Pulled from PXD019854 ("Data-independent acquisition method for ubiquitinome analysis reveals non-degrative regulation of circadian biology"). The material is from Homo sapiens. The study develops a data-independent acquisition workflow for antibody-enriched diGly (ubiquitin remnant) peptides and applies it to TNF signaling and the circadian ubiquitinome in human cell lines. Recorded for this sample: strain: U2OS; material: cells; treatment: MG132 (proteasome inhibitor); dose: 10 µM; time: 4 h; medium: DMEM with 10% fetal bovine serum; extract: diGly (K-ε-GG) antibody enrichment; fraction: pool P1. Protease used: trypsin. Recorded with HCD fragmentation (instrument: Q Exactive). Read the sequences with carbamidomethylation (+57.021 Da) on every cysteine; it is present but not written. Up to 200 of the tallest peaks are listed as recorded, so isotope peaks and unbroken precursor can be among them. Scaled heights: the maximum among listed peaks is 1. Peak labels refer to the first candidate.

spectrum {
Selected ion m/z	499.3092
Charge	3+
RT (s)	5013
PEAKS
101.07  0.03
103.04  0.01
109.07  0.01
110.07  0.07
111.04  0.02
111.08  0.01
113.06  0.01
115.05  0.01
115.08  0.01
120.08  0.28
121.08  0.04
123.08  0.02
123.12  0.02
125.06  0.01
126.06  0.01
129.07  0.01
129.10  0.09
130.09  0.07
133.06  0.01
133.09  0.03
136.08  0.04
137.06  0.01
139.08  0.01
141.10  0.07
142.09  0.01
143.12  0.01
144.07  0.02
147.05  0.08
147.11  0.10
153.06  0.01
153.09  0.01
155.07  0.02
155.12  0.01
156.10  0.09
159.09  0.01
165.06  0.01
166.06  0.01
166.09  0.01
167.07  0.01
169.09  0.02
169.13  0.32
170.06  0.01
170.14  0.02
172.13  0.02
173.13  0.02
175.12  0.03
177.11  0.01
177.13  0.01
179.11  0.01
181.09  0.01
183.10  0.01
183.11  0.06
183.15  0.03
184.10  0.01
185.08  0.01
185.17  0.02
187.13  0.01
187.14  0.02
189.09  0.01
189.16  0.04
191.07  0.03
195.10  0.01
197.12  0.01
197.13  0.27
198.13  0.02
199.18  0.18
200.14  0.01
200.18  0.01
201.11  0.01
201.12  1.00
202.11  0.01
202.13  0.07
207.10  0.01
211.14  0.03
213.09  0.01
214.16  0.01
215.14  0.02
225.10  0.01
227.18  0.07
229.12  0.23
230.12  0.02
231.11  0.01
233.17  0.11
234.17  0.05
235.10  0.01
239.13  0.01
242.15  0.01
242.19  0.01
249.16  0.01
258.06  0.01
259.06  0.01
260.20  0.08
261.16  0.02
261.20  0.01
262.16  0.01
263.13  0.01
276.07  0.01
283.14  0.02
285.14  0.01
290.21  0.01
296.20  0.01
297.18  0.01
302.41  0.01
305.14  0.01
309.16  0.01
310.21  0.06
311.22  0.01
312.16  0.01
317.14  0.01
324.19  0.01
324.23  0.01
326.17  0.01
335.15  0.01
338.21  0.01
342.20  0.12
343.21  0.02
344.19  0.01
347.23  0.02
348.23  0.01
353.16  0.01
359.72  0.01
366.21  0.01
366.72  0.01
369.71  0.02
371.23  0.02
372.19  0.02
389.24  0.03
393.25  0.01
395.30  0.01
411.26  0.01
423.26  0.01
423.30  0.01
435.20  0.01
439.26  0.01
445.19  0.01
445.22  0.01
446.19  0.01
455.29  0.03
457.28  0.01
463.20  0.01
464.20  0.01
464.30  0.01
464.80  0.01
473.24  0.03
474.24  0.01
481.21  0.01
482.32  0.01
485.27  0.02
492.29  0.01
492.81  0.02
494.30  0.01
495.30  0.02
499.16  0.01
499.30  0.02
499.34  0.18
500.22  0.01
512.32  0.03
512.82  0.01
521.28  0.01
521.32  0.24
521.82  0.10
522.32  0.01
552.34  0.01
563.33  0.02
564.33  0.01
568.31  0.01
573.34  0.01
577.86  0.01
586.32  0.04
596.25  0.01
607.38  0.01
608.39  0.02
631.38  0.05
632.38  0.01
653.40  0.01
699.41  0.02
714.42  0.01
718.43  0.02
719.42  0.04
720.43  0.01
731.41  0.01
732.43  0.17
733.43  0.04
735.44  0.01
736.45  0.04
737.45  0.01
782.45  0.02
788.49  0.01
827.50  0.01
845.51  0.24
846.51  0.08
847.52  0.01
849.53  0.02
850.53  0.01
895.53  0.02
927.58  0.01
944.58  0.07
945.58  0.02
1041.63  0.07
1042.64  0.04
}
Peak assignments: 129.10 is y1-H2O, 130.09 is y1-NH3, 147.11 is y1, 169.13 is PV-CO internal, 170.14 is PV-CO internal M+1, 183.15 is LP-CO internal, 187.14 is IT-CO internal, 197.13 is PV internal, 198.13 is PV internal M+1, 199.18 is IL-CO internal, 200.18 is IL-CO internal M+1, 201.12 is a2, 202.13 is a2 M+1, 211.14 is LP internal, 215.14 is IT internal, 227.18 is IL internal, 229.12 is b2, 230.12 is b2 M+1, 242.19 is y2-H2O, 260.20 is y2, 261.20 is y2 M+1, 310.21 is LPV internal, 311.22 is LPV internal M+1, 324.19 is b3-H2O, 324.23 is LLP internal, 342.20 is b3, 343.21 is b3 M+1, 344.19 is TK(gg) internal, 366.72 is y5(2+), 371.23 is y3-H2O, 372.19 is K(gg)E internal, 389.24 is y3, 411.26 is PVIT internal, 423.26 is y6(2+), 423.30 is LLPV internal, 455.29 is b4, 457.28 is ITK(gg) internal, 473.24 is TK(gg)E internal, 474.24 is TK(gg)E internal M+1, 485.27 is K(gg)EL internal, 512.32 is y8-H2O(2+), 512.82 is y8-H2O(2+) M+1, 521.32 is y8(2+), 521.82 is y8(2+) M+1, 522.32 is y8(2+) M+2, 552.34 is b5, 577.86 is y9(2+), 586.32 is ITK(gg)E internal, 631.38 is y4, 632.38 is y4 M+1, 653.40 is PVITK(gg) internal, 714.42 is y5-H2O, 732.43 is y5, 733.43 is y5 M+1, 782.45 is PVITK(gg)E internal, 827.50 is y6-H2O, 845.51 is y6, 846.51 is y6 M+1, 847.52 is y6 M+2, 944.58 is y7, 945.58 is y7 M+1, 1041.63 is y8, 1042.64 is y8 M+1
Candidates: {"DILLPVITK(gg)ELK": "confident"}
Modified residues: a diglycine remnant of ubiquitin on K9
Calculated mass: 1494.9021 Da
Error: +2.4 ppm
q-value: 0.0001
Protein's organism: Homo sapiens
Residues whose order the peaks leave open: D1-I2